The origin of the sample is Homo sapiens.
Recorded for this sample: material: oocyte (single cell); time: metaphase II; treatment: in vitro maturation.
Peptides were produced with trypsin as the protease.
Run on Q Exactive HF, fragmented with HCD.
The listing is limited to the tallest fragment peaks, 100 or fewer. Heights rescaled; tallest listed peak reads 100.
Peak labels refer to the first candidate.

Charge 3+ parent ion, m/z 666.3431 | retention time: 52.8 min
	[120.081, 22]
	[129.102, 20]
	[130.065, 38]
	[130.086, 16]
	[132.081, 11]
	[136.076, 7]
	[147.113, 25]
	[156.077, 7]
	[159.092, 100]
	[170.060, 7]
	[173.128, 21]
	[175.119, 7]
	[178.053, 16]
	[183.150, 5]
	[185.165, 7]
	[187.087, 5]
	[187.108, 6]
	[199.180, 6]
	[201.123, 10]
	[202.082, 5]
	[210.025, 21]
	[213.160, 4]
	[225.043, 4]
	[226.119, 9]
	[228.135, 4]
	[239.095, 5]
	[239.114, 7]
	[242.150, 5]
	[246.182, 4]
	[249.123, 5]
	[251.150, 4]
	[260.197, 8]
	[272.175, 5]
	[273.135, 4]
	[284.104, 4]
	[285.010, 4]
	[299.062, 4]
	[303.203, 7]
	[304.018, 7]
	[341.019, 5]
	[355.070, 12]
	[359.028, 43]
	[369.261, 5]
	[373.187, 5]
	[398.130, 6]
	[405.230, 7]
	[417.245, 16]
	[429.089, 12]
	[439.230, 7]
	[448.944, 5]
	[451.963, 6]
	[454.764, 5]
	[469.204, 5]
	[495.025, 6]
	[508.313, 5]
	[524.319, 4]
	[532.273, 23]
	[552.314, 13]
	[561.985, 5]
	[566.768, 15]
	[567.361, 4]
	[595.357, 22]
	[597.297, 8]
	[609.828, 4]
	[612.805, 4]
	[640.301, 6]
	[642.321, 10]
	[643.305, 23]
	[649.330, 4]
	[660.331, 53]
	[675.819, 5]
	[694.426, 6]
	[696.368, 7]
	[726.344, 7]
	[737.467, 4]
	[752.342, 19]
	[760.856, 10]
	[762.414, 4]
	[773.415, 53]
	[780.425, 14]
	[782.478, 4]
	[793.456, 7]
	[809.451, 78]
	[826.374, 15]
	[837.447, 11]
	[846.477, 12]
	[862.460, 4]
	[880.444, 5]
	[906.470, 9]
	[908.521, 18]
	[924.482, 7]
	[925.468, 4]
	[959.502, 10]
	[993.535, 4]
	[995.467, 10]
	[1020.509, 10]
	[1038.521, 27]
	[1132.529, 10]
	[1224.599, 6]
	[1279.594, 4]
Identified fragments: y(1) = 147.113, y(2) = 246.182, y(3) = 303.203, y(4) = 417.245, y(5) = 532.273, y(6) = 660.331, y(7) = 773.415, y(8) = 959.502, b(2) = 201.123, b(4) = 439.230, b(5) = 552.314, b(7) = 780.425, b(8) = 837.447, b(9) = 924.482, b(10) = 1038.521, b(11) = 1224.599, b(11)²⁺ = 612.805, y(1)-H2O = 129.102, y(1)-NH3 = 130.086, y(6)-H2O = 642.321, y(6)-NH3 = 643.305, b(6)-H2O = 649.330, b(7)-H2O = 762.414, b(9)-H2O = 906.470, b(10)-H2O = 1020.509, a(2) = 173.128, a(5) = 524.319, internal SN = 202.082, internal TH = 239.114, internal LQ = 242.150, internal HL = 251.150, W immonium = 159.092
What it could be:
1. SLTHLDLGSNWLQDNGVK	99%
Chemical formula: C87H137N25O29
Calculated monoisotopic mass: 1996.0014 Da
Precursor error: +3.0 ppm
Intensity explained: 45%
Cleavages seen: 14 of 17
Order not shown by the fragments: S1-L2, T3-H4, D6-L7
Apparently also in the isolation window: LVRPEVDVM(+15.99)C(+57.02)TAFHDNEETFLK/4 at m/z 667.32, with b(2) = 213.160, y(2) = 260.197, b(3) = 369.261, y(4) = 508.313, b(5) = 595.357, b(6) = 694.426, b(7) = 809.451, y(7) = 880.444, b(8) = 908.521, y(8) = 995.467, y(9) = 1132.529, y(10) = 1279.594